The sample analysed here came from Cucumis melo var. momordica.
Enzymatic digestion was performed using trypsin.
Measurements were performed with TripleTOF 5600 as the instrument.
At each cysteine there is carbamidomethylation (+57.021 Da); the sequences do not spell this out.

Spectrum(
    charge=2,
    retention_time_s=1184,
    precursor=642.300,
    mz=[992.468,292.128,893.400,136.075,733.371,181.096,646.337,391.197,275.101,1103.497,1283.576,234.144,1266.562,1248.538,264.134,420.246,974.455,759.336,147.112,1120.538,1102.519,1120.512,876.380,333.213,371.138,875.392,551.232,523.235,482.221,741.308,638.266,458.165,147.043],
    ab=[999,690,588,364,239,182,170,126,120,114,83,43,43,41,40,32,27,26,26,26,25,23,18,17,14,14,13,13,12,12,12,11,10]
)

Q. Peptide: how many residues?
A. Length: 11 residues.

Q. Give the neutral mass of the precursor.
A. 1282.585 Da, i.e. (m/z − 1.00728) × 2.

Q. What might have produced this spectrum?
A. YQVCSPESVSK
Reliability: 0.99
Not ruled out: none

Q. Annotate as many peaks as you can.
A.
| m/z | ion |
|---|---|
| 136.075 | imm. Y |
| 147.112 | y1 |
| 234.144 | y2 |
| 264.134 | a2 |
| 275.101 | b2-NH3 |
| 292.128 | b2 |
| 333.213 | y3 |
| 391.197 | b3 |
| 420.246 | y4 |
| 523.235 | a4 |
| 551.232 | b4 |
| 638.266 | b5 |
| 646.337 | y6 |
| 733.371 | y7 |
| 875.392 | y8-H2O |
| 876.380 | y8-NH3 |
| 893.400 | y8 |
| 974.455 | y9-H2O |
| 992.468 | y9 |
| 1102.519 | y10-H2O |
| 1103.497 | y10-NH3 |
| 1120.538 | y10 |

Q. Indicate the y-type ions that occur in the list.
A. y1, y2, y3, y4, y6, y7, y8, y9 and y10.

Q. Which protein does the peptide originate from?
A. Proteasome subunit alpha type (E5676_scaffold500G001010, A0A5A7TTC5), residues 225 to 235; it is shared, with other genes numbering 1.

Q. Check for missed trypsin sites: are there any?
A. The peptide contains none.